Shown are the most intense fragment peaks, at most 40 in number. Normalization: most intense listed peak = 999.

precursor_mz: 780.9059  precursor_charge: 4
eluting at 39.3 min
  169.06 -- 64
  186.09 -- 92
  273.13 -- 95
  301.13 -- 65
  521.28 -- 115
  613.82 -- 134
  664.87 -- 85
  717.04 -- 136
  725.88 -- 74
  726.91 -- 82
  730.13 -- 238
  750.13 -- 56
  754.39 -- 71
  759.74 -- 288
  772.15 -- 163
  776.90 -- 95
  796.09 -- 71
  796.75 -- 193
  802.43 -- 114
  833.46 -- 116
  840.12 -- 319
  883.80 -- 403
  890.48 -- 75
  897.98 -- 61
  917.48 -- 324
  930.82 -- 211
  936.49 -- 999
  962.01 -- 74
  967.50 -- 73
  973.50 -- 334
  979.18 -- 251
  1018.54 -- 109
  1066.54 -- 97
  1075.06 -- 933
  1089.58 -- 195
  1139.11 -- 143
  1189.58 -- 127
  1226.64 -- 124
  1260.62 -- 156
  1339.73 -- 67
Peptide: ANQGTMLQKPEQENVLLHAQQQIAFQR (99%)
Elemental formula: C134H218N42O42S; Theoretical neutral mass: 3119.5935 Da; Precursor error: +0.3 ppm; Intensity explained: 72%; Cleavages seen: 18 of 26; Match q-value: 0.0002; Stretches of unproven order: A1-N2, P10-E11, N14-V15, Q21-I23, A24-R27
Peak identities: 169.06 (b2-NH3), 186.09 (b2), 521.28 (y4), 613.82 (y10 2+), 717.04 (y18 3+), 726.91 (y12 2+), 759.74 (y19 3+), 802.43 (y20 3+), 833.46 (y14 2+), 840.12 (y21 3+), 883.80 (y22 3+), 890.48 (y7), 897.98 (y15 2+), 917.48 (y23 3+), 936.49 (y24 3+), 962.01 (y16 2+), 979.18 (y25 3+), 1018.54 (y8), 1066.54 (y18-NH3 2+), 1075.06 (y18 2+), 1089.58 (y9), 1139.11 (y19 2+), 1226.64 (y10), 1339.73 (y11)

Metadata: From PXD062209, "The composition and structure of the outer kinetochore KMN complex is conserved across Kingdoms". Sample organism: Arabidopsis thaliana. Affinity purification coupled to mass spectrometry in Arabidopsis cell suspension cultures was used to define the composition of the outer kinetochore KMN complex in plants. DSN1, CSM1 (N- and C-terminal GSrhino fusions) and KNL1 (N-terminal fusion) served as baits, each purified in triplicate. Interactors were filtered against a large control AP-MS dataset of non-related baits. Sample details: material: cell suspension culture; extract: GSrhino affinity purification, on-bead digest. The protease used was trypsin. For these measurements the instrument was Q Exactive.